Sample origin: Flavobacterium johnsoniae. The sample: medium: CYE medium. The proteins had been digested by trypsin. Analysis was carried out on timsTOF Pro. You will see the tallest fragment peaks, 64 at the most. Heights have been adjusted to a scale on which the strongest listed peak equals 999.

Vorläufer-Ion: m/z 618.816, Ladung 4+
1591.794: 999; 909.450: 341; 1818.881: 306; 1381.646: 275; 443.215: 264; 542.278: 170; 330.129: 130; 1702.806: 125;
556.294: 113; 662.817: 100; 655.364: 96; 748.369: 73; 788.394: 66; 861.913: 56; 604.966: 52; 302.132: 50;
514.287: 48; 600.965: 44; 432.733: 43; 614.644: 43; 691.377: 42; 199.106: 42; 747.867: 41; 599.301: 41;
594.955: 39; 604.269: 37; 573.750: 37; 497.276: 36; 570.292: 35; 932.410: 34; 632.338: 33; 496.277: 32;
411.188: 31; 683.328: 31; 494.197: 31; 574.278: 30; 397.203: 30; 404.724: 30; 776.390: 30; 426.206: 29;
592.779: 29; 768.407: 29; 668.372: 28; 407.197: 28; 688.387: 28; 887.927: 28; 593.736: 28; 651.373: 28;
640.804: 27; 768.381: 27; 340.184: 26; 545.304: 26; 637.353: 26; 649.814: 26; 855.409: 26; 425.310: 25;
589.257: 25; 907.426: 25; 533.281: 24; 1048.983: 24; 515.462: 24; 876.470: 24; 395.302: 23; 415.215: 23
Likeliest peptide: LVDDVIPEPLGGAHYDRETTFK
Reliability: 0.90
Intensity explained: 60% | Bond coverage: 9 of 21 | Protein: Acetyl-coenzyme A carboxylase carboxyl transferase subunit alpha (accA, A5FNY7) | Protein's organism: Flavobacterium johnsoniae
Peaks accounted for:
1591.794: 999 [y14]; 909.450: 341 [y16(2+)]; 1818.881: 306 [?]; 1381.646: 275 [y12]; 443.215: 264 [b4]; 542.278: 170 [b5]; 330.129: 130 [int. VDD]; 1702.806: 125 [y15-H2O];
556.294: 113 [?]; 662.817: 100 [y11(2+)]; 655.364: 96 [b6]; 748.369: 73 [y13(2+) isotope]; 788.394: 66 [?]; 861.913: 56 [?]; 604.966: 52 [?]; 302.132: 50 [?];
514.287: 48 [a5]; 600.965: 44 [?]; 432.733: 43 [?]; 614.644: 43 [?]; 691.377: 42 [?]; 199.106: 42 [?]; 747.867: 41 [y13(2+)]; 599.301: 41 [?];
594.955: 39 [?]; 604.269: 37 [?]; 573.750: 37 [?]; 497.276: 36 [?]; 570.292: 35 [?]; 932.410: 34 [?]; 632.338: 33 [?]; 496.277: 32 [y4];
411.188: 31 [?]; 683.328: 31 [?]; 494.197: 31 [?]; 574.278: 30 [y15(3+)]; 397.203: 30 [?]; 404.724: 30 [?]; 776.390: 30 [?]; 426.206: 29 [?];
592.779: 29 [?]; 768.407: 29 [?]; 668.372: 28 [?]; 407.197: 28 [?]; 688.387: 28 [?]; 887.927: 28 [?]; 593.736: 28 [?]; 651.373: 28 [?];
640.804: 27 [?]; 768.381: 27 [?]; 340.184: 26 [int. IPE]; 545.304: 26 [?]; 637.353: 26 [b6-H2O]; 649.814: 26 [?]; 855.409: 26 [?]; 425.310: 25 [?];
589.257: 25 [?]; 907.426: 25 [?]; 533.281: 24 [int. PLGGAH]; 1048.983: 24 [?]; 515.462: 24 [?]; 876.470: 24 [?]; 395.302: 23 [?]; 415.215: 23 [a4]